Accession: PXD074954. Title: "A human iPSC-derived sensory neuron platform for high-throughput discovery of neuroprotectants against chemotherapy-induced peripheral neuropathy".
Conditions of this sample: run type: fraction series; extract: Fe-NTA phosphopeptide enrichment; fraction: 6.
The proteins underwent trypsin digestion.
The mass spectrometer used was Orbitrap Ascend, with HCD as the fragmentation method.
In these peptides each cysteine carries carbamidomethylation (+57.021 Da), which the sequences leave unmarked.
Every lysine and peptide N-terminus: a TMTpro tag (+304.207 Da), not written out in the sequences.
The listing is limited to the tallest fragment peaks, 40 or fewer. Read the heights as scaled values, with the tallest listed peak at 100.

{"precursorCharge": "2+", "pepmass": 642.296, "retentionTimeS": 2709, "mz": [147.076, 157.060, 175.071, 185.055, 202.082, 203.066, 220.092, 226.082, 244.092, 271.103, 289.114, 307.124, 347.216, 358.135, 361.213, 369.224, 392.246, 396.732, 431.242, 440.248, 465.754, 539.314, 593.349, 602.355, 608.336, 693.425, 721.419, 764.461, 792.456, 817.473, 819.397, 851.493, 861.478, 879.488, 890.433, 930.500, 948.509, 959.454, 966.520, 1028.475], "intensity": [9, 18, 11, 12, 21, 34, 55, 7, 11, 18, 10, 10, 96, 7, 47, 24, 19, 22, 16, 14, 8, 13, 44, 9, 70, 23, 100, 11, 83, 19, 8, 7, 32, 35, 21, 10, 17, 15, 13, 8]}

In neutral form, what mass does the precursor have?
Neutral mass: 1282.577 Da; formula: (m/z − 1.00728) × 2.

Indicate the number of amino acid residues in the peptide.
9 residues in total.

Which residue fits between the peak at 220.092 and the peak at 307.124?
A residue mass of 87.032, that of serine (S), matches the observed gap of 87.032.

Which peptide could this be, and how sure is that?
SFS(+79.97)LASSSN, 0.99

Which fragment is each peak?
internal SS-CO = 147.076, internal SS-H2O = 157.060, internal SS = 175.071, y2-H2O = 202.082, y2-NH3 = 203.066, y2 = 220.092, y3-H2O = 289.114, y3 = 307.124, b1 = 392.246, b2 = 539.314, b3-H3PO4 = 608.336, b4-H3PO4 = 721.419, b5-H3PO4 = 792.456, b4 = 819.397, b6-H3PO4 = 879.488, b5 = 890.433, b6-H2O = 959.454, b7-H3PO4 = 966.520

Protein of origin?
Oxysterol-binding protein-related protein 11 (OSBPL11, Q9BXB4), residues 172 to 180.

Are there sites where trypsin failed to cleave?
There are none.

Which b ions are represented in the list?
b1, b2, b4 and b5.